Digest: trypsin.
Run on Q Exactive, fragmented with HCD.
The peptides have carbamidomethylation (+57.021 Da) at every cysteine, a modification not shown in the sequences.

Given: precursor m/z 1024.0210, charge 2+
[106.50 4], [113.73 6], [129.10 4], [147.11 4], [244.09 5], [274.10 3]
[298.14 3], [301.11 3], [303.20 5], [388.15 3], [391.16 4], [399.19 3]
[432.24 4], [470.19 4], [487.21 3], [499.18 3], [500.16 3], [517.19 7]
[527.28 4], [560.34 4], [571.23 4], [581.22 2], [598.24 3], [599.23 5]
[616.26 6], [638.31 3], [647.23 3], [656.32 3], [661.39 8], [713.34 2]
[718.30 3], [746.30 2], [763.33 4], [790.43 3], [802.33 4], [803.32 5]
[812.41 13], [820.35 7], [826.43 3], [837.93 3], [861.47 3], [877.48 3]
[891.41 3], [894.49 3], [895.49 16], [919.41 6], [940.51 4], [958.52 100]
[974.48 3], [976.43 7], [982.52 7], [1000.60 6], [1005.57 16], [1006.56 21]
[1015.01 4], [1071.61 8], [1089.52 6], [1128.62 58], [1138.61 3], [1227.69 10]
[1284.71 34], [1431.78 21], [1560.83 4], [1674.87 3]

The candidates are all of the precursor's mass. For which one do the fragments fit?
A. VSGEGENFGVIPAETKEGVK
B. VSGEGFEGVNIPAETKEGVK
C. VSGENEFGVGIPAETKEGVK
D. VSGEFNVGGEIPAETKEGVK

Chosen: C (VSGENEFGVGIPAETKEGVK). Series b and y, matched ions: 16 for A, 16 for B, 24 for C and 14 for D.

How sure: high, 99%
Peak identities: 958.52 = y9, 1128.62 = y11, 1284.71 = y13, 1431.78 = y14, 1227.69 = y12, 661.39 = y6, 1071.61 = y10, 976.43 = b10, 820.35 = b8, 616.26 = b6, 919.41 = b9, 1089.52 = b11, 803.32 = b8-NH3, 599.23 = b6-NH3, 244.09 = int EN, 303.20 = y3, 527.28 = int PAETK, 802.33 = b8-H2O, 560.34 = y5, 432.24 = y4, 940.51 = y9-H2O, 1560.83 = y15, 763.33 = b7, 1015.01 = p-H2O++, 470.19 = b5-NH3, 147.11 = y1, 129.10 = y1-H2O, 391.16 = int NEF, 790.43 = y7, 388.15 = int SGEN, 487.21 = b5, 301.11 = int GEN, 598.24 = b6-H2O, 861.47 = y8, 298.14 = int PAE, 656.32 = int PAETKE, 399.19 = int PAET, 974.48 = y19++, 1674.87 = y16, 891.41 = a9, 274.10 = int SGE, 837.93 = y16++, 746.30 = b7-NH3